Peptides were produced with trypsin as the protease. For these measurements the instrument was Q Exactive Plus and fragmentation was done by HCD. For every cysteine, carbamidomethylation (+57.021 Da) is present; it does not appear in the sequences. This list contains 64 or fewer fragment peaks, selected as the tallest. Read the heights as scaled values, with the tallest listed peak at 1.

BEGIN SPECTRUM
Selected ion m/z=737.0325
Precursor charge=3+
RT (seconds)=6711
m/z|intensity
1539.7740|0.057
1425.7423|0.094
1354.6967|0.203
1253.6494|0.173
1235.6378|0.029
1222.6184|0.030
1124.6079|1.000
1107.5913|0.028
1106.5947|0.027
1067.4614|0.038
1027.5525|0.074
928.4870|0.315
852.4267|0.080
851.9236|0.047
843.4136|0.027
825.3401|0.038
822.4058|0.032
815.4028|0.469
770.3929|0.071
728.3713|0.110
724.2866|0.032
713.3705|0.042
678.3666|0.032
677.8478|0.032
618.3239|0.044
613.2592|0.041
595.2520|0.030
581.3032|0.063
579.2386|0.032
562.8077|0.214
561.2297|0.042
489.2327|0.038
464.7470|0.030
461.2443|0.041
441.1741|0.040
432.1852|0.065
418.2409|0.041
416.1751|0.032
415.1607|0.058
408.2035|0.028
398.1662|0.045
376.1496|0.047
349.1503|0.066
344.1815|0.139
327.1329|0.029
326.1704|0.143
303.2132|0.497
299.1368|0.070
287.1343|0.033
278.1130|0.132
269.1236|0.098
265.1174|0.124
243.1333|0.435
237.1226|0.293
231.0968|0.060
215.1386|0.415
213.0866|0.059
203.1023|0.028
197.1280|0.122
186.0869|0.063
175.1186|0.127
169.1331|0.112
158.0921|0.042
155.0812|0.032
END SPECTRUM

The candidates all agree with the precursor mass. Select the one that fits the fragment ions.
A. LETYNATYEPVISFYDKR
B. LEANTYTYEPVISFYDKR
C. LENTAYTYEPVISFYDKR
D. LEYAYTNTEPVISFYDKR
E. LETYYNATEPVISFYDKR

It's E: LETYYNATEPVISFYDKR.

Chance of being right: 0.99
Matched peaks:
y_9	1124.6079
y_2	303.2132
y_6	815.4028
b_2	243.1333
a_2	215.1386
y_7	928.4870
int. TY-CO	237.1226
y_9^2+	562.8077
y_11	1354.6967
y_10	1253.6494
b_3-H2O	326.1704
b_3	344.1815
int. YN	278.1130
y_1	175.1186
int. TY	265.1174
int. PV	197.1280
int. PV-CO	169.1331
y_5	728.3713
int. NAT-H2O	269.1236
y_12	1425.7423
y_14^2+ iso1	852.4267
y_8	1027.5525
y_13^2+	770.3929
int. YY-CO	299.1368
int. YNA	349.1503
y_4	581.3032
int. NA	186.0869
int. ET	231.0968
int. ET-H2O	213.0866
y_13	1539.7740
y_14^2+	851.9236
y_10-H2O^2+	618.3239
y_1-NH3	158.0921
y_12^2+	713.3705
y_3	418.2409
int. YYN	441.1741
b_4-H2O	489.2327
b_9-H2O	1067.4614
int. NAT	287.1343
y_11^2+	677.8478
int. NATE	416.1751
y_7^2+	464.7470
y_10-H2O	1235.6378
int. YY	327.1329
y_9-NH3	1107.5913
int. ET-CO	203.1023
y_6^2+	408.2035
y_14-NH3^2+	843.4136
y_9-H2O	1106.5947